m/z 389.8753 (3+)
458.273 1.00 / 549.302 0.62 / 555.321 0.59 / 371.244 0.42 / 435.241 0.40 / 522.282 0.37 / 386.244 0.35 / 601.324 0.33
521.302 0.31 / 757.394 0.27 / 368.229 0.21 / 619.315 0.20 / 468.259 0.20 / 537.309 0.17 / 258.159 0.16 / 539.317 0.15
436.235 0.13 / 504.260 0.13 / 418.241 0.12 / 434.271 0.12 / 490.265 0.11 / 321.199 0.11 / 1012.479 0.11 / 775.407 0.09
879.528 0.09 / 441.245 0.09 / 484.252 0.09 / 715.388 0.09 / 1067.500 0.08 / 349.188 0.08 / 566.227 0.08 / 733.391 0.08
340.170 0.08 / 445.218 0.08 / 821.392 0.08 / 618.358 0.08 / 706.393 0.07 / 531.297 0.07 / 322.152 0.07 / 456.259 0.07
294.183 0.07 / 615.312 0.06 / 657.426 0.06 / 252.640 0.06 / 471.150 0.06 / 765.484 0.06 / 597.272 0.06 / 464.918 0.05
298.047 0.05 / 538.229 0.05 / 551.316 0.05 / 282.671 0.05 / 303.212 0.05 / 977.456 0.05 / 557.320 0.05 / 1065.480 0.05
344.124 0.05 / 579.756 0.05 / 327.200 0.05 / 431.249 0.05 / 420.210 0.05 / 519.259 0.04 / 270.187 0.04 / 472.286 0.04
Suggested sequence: SLKGYPSLM[Oxidation]R 98%
Modified residues: oxidation on M9; Error: -6.6 ppm; Backbone bonds with an ion: 6 of 9; Taxon: Homo sapiens; Observed mass: 1166.604 Da
Fragment matches: 458.273 (y4-CH4SO), 549.302 (b5), 435.241 (y3), 386.244 (b4), 601.324 (y5-H2O), 368.229 (b4-H2O), 619.315 (y5), 504.260 (y4-H2O), 775.407 (y7-CH4SO), 484.252 (y8^2), 715.388 (b7-H2O), 349.188 (internal KGY), 733.391 (b7), 821.392 (y7-H2O), 531.297 (b5-H2O), 322.152 (y2), 420.210 (y7^2)

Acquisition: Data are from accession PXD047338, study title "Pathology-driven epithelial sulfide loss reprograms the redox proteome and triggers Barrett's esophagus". Species: Homo sapiens. The study examines protein persulfidation and total proteome changes in esophageal epithelium across healthy squamous, reflux-exposed (GERD) and metaplastic (Barrett's esophagus) tissue from patients. Experimental models altering hydrogen sulfide levels are also used. The protease here was trypsin. Instrument: timsTOF Pro 2.